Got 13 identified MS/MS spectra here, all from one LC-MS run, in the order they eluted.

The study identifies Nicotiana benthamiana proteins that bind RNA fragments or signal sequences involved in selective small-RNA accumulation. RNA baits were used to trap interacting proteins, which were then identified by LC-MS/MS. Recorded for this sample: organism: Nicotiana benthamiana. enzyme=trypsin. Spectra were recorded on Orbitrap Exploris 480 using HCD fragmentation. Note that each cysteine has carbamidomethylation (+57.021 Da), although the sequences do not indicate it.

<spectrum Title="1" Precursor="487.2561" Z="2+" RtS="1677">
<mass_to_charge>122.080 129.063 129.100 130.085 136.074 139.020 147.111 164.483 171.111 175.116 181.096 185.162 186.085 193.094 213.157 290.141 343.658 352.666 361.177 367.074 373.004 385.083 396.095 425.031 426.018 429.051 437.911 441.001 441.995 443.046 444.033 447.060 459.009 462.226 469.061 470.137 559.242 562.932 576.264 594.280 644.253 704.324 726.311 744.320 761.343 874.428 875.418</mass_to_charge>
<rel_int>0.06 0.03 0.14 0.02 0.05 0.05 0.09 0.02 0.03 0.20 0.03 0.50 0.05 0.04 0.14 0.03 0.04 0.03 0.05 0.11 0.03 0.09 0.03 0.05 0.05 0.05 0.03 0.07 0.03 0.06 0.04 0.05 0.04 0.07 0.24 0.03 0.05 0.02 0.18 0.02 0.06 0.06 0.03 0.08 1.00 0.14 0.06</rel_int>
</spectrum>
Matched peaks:
  175.12 y1
  290.14 y2
  361.18 y3
  462.23 y4
  576.26 y5
  704.32 y6
  352.67 y6^2
  761.34 y7
  874.43 y8
  213.16 b2
  559.24 y5-NH3
  343.66 y6-H2O^2
  744.32 y7-NH3
  185.16 a2
  171.11 internal-LG
  186.09 internal-GQ
Best match: VLGQNTADR
ID confidence: firm
Calculated monoisotopic mass: 972.4989 Da | Bonds covered: 8 of 8 | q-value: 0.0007 | Observed mass: 972.498 Da

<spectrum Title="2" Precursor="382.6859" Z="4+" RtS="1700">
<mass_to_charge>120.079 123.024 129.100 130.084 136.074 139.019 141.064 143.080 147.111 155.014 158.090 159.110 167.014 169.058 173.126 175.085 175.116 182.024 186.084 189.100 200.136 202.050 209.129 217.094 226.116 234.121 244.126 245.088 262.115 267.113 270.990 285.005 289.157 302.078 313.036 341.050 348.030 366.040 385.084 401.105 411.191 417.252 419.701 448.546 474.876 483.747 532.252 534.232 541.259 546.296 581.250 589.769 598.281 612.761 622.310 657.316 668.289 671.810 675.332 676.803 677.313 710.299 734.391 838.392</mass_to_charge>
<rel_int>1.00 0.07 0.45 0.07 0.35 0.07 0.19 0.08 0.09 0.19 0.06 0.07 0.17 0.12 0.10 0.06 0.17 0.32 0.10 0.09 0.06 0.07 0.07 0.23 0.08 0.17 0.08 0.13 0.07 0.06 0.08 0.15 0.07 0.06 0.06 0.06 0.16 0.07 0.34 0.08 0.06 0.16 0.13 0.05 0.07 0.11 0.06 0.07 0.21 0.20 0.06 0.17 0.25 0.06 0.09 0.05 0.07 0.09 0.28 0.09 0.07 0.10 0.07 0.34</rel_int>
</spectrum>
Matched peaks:
  147.11 y1
  417.25 y3
  209.13 y3^2
  546.30 y4
  675.33 y5
  838.39 y6
  419.70 y6^2
  483.75 y7^2
  541.26 y8^2
  598.28 y9^2
  671.81 y10^2
  186.08 b2
  129.10 y1-H2O
  130.08 y1-NH3
  657.32 y5-H2O
  411.19 y6-NH3^2
  532.25 y8-H2O^2
  589.77 y9-NH3^2
  169.06 b2-NH3
  158.09 a2
  234.12 internal-NF-CO
  244.13 internal-DK
  262.12 internal-NF
  120.08 imm F
  136.07 imm Y
Best match: ANFNDKYEENRK
ID confidence: firm
Calculated monoisotopic mass: 1526.7114 Da | Bonds covered: 9 of 11 | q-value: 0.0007 | Observed mass: 1526.714 Da

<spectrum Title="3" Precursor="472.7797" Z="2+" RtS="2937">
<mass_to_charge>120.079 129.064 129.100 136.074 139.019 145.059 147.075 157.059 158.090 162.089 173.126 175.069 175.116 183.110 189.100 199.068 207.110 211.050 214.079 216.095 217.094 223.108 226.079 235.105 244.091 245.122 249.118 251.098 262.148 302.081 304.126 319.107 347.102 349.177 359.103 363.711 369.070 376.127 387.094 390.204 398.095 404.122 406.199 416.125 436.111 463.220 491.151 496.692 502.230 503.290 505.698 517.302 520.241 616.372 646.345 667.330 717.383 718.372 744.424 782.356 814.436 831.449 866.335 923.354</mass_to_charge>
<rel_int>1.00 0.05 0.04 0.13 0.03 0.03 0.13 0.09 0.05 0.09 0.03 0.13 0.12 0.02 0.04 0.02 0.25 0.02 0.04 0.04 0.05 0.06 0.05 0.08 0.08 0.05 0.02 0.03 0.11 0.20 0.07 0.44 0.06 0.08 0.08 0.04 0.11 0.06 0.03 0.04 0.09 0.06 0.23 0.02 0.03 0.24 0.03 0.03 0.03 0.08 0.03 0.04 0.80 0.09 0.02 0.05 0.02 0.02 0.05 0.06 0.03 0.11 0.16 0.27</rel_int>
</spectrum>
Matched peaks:
  175.12 y1
  262.15 y2
  390.20 y3
  503.29 y4
  616.37 y5
  744.42 y6
  831.45 y7
  158.09 y1-NH3
  245.12 y2-NH3
  363.71 y6-H2O^2
  814.44 y7-NH3
  183.11 b2-H2O
  173.13 a2
Best match: ISQIIQSR
ID confidence: good
Calculated monoisotopic mass: 943.5451 Da | Bonds covered: 7 of 7 | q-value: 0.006 | Observed mass: 943.545 Da

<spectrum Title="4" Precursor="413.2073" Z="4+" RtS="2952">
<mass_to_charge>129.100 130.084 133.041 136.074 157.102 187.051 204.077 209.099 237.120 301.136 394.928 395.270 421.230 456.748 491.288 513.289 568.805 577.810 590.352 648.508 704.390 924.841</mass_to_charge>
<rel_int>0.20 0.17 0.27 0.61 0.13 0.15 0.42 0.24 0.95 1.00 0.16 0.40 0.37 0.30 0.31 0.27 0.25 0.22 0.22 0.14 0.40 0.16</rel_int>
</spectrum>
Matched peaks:
  491.29 y4
  590.35 y5
  704.39 y6
  421.23 y7^2
  456.75 y8^2
  513.29 y9^2
  577.81 y10^2
  129.10 y1-H2O
  130.08 y1-NH3
  568.81 y10-H2O^2
  237.12 a2
  209.10 internal-AH
  133.04 imm C(cam)
  136.07 imm Y
Best match: TYCAEIAHNVSTRK
ID confidence: good
Calculated monoisotopic mass: 1648.7991 Da | Bonds covered: 7 of 13 | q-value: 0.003 | Observed mass: 1648.800 Da

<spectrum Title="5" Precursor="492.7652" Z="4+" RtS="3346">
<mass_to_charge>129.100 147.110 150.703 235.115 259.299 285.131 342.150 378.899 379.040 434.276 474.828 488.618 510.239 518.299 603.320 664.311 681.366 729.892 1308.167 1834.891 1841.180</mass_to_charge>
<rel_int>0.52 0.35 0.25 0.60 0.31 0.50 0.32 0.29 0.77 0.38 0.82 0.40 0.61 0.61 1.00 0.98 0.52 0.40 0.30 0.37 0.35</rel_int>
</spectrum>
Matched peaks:
  518.30 y4
  603.32 y10^2
  681.37 y12^2
  729.89 y13^2
  285.13 b2
  342.15 b3
  510.24 b5
  664.31 b7
  235.12 internal-PH
Best match: HFGPAPGVPHSHTKPFVR
ID confidence: good
Calculated monoisotopic mass: 1967.0278 Da | Bonds covered: 7 of 17 | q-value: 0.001 | Observed mass: 1967.032 Da

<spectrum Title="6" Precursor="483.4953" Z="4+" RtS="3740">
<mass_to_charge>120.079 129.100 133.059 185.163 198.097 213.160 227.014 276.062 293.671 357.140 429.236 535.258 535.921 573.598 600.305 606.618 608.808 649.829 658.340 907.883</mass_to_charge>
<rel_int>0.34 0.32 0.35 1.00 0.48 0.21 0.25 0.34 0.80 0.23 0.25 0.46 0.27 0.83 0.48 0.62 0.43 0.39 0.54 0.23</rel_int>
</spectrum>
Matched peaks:
  293.67 y5^2
  429.24 y7^2
  608.81 y10^2
  658.34 y11^2
  535.26 y13^3
  573.60 y14^3
  606.62 y15^3
  213.16 b2
  649.83 y11-NH3^2
  185.16 a2
  276.06 internal-DC
Best match: IVDCQVMLDRDTGRPR
ID confidence: good
Calculated monoisotopic mass: 1929.9513 Da | Bonds covered: 7 of 15 | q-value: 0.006 | Observed mass: 1929.952 Da

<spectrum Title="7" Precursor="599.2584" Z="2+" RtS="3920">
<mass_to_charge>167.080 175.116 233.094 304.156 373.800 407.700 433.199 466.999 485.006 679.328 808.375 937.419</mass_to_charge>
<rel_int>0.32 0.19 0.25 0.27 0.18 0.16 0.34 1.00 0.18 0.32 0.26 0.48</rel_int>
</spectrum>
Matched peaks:
  175.12 y1
  304.16 y2
  433.20 y3
  679.33 y5
  808.38 y6
  937.42 y7
  233.09 a2
Best match: EMEEFVEER
ID confidence: firm
Calculated monoisotopic mass: 1196.5020 Da | Bonds covered: 6 of 8 | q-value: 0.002 | Observed mass: 1196.502 Da

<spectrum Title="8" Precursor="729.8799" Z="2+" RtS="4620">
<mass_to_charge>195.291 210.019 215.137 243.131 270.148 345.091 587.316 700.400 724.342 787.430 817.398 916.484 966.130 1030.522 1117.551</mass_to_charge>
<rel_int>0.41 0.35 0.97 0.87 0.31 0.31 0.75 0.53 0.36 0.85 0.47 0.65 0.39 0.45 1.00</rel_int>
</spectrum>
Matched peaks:
  587.32 y6
  700.40 y7
  787.43 y8
  916.48 y9
  1030.52 y10
  1117.55 y11
  243.13 b2
  215.14 a2
Best match: ELVSNESLGANIGR
ID confidence: firm
Calculated monoisotopic mass: 1457.7474 Da | Bonds covered: 7 of 13 | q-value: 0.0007 | Observed mass: 1457.745 Da

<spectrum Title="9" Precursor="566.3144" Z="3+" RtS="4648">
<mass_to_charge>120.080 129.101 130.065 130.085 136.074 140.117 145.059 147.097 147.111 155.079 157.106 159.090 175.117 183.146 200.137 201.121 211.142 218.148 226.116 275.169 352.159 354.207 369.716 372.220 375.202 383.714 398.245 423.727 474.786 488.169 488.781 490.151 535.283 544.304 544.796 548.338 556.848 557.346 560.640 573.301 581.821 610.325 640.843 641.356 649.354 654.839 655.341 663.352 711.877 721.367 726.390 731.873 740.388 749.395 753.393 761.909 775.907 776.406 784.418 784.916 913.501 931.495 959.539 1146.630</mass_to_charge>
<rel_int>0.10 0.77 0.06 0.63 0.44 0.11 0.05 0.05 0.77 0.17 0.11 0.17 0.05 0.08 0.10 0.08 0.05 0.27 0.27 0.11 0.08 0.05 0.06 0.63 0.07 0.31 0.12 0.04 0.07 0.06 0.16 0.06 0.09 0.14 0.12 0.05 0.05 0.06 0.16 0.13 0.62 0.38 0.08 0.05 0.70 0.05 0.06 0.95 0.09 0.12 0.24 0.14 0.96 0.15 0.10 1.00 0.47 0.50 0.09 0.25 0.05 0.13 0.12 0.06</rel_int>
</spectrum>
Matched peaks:
  147.11 y1
  218.15 y2
  275.17 y3
  372.22 y4
  535.28 y5
  931.50 y8
  544.30 y9^2
  398.25 b3
  610.33 b5
  383.71 b6^2
  488.78 b8^2
  581.82 b9^2
  663.35 b10^2
  711.88 b11^2
  740.39 b12^2
  775.91 b13^2
  129.10 y1-H2O
  130.09 y1-NH3
  200.14 y2-H2O
  201.12 y2-NH3
  354.21 y4-H2O
  761.91 y13-H2O^2
  749.40 b6-NH3
  375.20 b6-NH3^2
  423.73 b7-NH3^2
  959.54 b8-NH3
  654.84 b10-NH3^2
  731.87 b12-NH3^2
  155.08 internal-PG
  183.15 internal-IP-CO
  211.14 internal-IP
  226.12 internal-PGA
  136.07 imm Y
  159.09 imm W
  655.34 b10-NH3^2+i
  776.41 b13^2+i
Best match: RQIPDRPLWYPGAK
ID confidence: firm
Calculated monoisotopic mass: 1695.9209 Da | Bonds covered: 9 of 13 | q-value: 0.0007 | Observed mass: 1695.921 Da

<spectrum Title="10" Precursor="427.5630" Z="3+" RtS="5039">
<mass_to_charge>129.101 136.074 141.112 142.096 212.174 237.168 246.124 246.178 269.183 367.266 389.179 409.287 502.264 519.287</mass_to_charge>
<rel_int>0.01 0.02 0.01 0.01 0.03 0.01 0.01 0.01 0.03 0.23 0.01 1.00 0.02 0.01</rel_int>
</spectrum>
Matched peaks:
  246.18 y2
  519.29 y4
  389.18 b3
  502.26 b4
  129.10 y1-H2O
  136.07 imm Y
Best match: KMEIPYCIVK
ID confidence: good
Calculated monoisotopic mass: 1279.6669 Da | Bonds covered: 4 of 9 | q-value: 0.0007 | Observed mass: 1279.667 Da

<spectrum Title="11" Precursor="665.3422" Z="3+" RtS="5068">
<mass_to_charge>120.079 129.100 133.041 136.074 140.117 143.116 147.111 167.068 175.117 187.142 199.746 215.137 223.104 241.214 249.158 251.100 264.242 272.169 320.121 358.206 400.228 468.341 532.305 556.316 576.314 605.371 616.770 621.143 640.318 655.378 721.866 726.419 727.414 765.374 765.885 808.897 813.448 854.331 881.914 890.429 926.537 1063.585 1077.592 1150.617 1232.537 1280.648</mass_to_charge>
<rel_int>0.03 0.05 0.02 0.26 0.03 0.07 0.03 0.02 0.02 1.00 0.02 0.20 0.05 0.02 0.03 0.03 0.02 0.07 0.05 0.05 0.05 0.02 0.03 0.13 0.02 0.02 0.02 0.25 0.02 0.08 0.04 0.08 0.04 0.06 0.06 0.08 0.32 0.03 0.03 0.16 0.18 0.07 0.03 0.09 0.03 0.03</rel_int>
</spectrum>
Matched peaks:
  175.12 y1
  272.17 y2
  400.23 y3
  556.32 y5
  655.38 y6
  726.42 y7
  813.45 y8
  926.54 y9
  1063.59 y10
  532.31 y10^2
  1150.62 y11
  721.87 y13^2
  765.37 y14^2
  808.90 y15^2
  890.43 y16^2
  215.14 b2
  881.91 y16-NH3^2
  187.14 a2
  223.10 internal-YS-CO
  251.10 internal-YS
  136.07 imm Y
Best match: TLYSSYESHLSAVGVQPR
ID confidence: good
Calculated monoisotopic mass: 1992.9905 Da | Bonds covered: 14 of 17 | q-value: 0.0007 | Observed mass: 1993.005 Da

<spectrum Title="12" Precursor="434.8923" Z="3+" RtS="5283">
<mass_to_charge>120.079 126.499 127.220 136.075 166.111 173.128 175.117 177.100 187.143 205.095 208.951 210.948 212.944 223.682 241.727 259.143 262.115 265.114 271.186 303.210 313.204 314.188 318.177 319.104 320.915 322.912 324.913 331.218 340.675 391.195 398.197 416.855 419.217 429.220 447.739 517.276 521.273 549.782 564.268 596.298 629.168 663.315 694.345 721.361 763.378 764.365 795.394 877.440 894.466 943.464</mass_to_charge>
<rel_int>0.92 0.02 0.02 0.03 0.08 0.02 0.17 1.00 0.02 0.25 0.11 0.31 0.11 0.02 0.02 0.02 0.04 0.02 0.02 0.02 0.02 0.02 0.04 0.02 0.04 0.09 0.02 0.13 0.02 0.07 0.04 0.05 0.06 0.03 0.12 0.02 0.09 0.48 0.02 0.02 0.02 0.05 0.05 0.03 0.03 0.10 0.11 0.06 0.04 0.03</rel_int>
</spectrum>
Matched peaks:
  175.12 y1
  331.22 y2
  166.11 y2^2
  517.28 y4
  259.14 y4^2
  340.68 y5^2
  391.20 y6^2
  894.47 y7
  447.74 y7^2
  521.27 y8^2
  549.78 y9^2
  205.10 b2
  262.12 b3
  313.20 y2-H2O
  314.19 y2-NH3
  429.22 y3-NH3
  663.32 y5-NH3
  763.38 y6-H2O
  764.37 y6-NH3
  877.44 y7-NH3
  177.10 a2
  265.11 internal-TY
  318.18 internal-GFL
  120.08 imm F
  136.08 imm Y
Best match: GFGFLTYADRR
ID confidence: firm
Calculated monoisotopic mass: 1301.6517 Da | Bonds covered: 8 of 10 | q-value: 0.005 | Observed mass: 1301.655 Da

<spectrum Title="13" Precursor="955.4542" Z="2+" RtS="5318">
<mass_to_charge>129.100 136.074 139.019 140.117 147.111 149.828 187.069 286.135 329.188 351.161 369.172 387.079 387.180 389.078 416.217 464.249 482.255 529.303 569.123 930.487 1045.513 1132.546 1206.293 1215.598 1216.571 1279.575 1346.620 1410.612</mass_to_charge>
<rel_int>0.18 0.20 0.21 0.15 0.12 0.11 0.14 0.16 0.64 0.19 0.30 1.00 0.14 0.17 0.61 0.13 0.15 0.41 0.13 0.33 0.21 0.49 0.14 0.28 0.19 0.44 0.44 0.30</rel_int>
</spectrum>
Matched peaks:
  329.19 y3
  416.22 y4
  529.30 y5
  930.49 y9
  1045.51 y10
  1132.55 y11
  1279.58 y12
  1410.61 y13
  187.07 b2
  286.14 b3
  387.18 b4
  1346.62 y13-CH4SO
  369.17 b4-H2O
  482.26 b5-H2O
Best match: EGVTLMM(+15.99)SDSTNVLSPGR
ID confidence: firm
Calculated monoisotopic mass: 1908.8921 Da | Bonds covered: 11 of 17 | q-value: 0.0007 | Observed mass: 1908.894 Da